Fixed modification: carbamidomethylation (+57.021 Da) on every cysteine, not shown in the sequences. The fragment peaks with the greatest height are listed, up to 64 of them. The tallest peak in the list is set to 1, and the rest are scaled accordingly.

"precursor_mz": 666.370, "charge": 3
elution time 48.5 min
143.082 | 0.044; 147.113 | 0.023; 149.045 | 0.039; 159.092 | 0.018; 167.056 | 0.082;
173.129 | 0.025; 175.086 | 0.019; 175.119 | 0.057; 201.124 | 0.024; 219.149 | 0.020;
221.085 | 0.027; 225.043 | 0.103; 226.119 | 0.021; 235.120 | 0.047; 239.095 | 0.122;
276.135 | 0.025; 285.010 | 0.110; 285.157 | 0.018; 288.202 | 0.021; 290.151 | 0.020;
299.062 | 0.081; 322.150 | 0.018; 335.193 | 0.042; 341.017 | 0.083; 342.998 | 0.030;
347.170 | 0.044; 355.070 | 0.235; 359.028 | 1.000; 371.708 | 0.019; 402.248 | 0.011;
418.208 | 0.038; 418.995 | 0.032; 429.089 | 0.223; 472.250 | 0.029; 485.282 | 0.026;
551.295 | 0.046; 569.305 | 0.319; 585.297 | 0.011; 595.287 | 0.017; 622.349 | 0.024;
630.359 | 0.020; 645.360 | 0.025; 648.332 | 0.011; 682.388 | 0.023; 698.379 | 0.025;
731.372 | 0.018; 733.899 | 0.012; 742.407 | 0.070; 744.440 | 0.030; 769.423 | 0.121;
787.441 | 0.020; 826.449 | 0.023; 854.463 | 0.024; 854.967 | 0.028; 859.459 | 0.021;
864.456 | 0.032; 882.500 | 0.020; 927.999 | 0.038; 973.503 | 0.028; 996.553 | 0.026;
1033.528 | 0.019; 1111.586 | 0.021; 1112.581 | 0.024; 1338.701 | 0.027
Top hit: [Carbamyl]-VFGALKGAVDGGLSIPHSTK
Match confidence: highly likely, 90%
Modified residues: carbamylation on the N-terminus | Elemental formula: C89H145N25O27 | Theoretical neutral mass: 1996.0742 Da | Intensity explained: 27% | Backbone bonds with an ion: 16 of 19 | Protein: Large ribosomal subunit protein uL18 (Rpl5, P47962) | Residues: 159-178 | Neutral mass: 1996.088 Da | Residues whose order the peaks leave open: G7-A8, S18-T19
Annotated peaks:
143.082 | 0.044 "b1"; 147.113 | 0.023 "y1"; 149.045 | 0.039 "?"; 159.092 | 0.018 "y3-18^2+"; 167.056 | 0.082 "?";
173.129 | 0.025 "?"; 175.086 | 0.019 "?"; 175.119 | 0.057 "?"; 201.124 | 0.024 "?"; 219.149 | 0.020 "?";
221.085 | 0.027 "?"; 225.043 | 0.103 "?"; 226.119 | 0.021 "?"; 235.120 | 0.047 "?"; 239.095 | 0.122 "?";
276.135 | 0.025 "internal-FGA"; 285.010 | 0.110 "?"; 285.157 | 0.018 "y5^2+"; 288.202 | 0.021 "?"; 290.151 | 0.020 "b2";
299.062 | 0.081 "?"; 322.150 | 0.018 "internal-PHS"; 335.193 | 0.042 "y3"; 341.017 | 0.083 "?"; 342.998 | 0.030 "?";
347.170 | 0.044 "b3"; 355.070 | 0.235 "?"; 359.028 | 1.000 "?"; 371.708 | 0.019 "?"; 402.248 | 0.011 "?";
418.208 | 0.038 "b4"; 418.995 | 0.032 "?"; 429.089 | 0.223 "?"; 472.250 | 0.029 "y4"; 485.282 | 0.026 "?";
551.295 | 0.046 "y5-18"; 569.305 | 0.319 "y5"; 585.297 | 0.011 "?"; 595.287 | 0.017 "?"; 622.349 | 0.024 "?";
630.359 | 0.020 "?"; 645.360 | 0.025 "?"; 648.332 | 0.011 "?"; 682.388 | 0.023 "y6"; 698.379 | 0.025 "?";
731.372 | 0.018 "?"; 733.899 | 0.012 "y15^2+"; 742.407 | 0.070 "?"; 744.440 | 0.030 "?"; 769.423 | 0.121 "y7";
787.441 | 0.020 "b8"; 826.449 | 0.023 "?"; 854.463 | 0.024 "y18^2+"; 854.967 | 0.028 "y18^2+ isotope"; 859.459 | 0.021 "?";
864.456 | 0.032 "?"; 882.500 | 0.020 "y8"; 927.999 | 0.038 "y19^2+"; 973.503 | 0.028 "?"; 996.553 | 0.026 "y10";
1033.528 | 0.019 "?"; 1111.586 | 0.021 "y11"; 1112.581 | 0.024 "y11 isotope"; 1338.701 | 0.027 "y14"

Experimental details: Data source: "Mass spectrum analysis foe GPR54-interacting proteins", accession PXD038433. The sample originates from Mus musculus. Recorded for this sample: strain: RAW264.7; material: macrophage cell line whole-cell lysate; time: 20 minutes; extract: anti-Gpr54 immunoprecipitation, on-bead tryptic digest. Proteins were digested with trypsin. Which instrument and fragmentation? Q Exactive and HCD.